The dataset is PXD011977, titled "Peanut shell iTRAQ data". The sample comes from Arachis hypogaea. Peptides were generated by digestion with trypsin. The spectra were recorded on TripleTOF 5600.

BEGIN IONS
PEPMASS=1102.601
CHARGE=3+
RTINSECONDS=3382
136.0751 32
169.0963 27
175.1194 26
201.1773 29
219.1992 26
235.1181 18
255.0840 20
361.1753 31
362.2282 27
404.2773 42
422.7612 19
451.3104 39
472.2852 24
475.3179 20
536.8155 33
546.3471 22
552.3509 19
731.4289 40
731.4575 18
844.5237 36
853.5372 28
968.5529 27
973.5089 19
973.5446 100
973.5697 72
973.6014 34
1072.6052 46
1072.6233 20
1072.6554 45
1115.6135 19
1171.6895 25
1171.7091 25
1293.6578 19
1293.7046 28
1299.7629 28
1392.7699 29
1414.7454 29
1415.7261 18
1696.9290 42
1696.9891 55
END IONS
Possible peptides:
  (itraq8)-GLAGAGLEVVQYGLASTPAMFN(deam)STLTK(itraq8), secure, 98%
Calculated monoisotopic mass: 3304.7838 Da
Explained intensity: 37%
Bond coverage: 14 of 26
Precursor neutral mass: 3304.781 Da
Order taken from the database: G4-G6, Y12-T17, P18-M20, S23-T26
Fragment annotation: 136.0751 is imm Y | 362.2282 is b1 | 451.3104 is y1 | 475.3179 is b2 | 546.3471 is b3 | 731.4289 is b6 | 844.5237 is b7 | 853.5372 is y5 | 968.5529 is y6 | 973.5697 is b8 | 1072.6233 is b9 | 1115.6135 is y7 | 1171.6895 is b10 | 1299.7629 is b11 | 1414.7454 is y10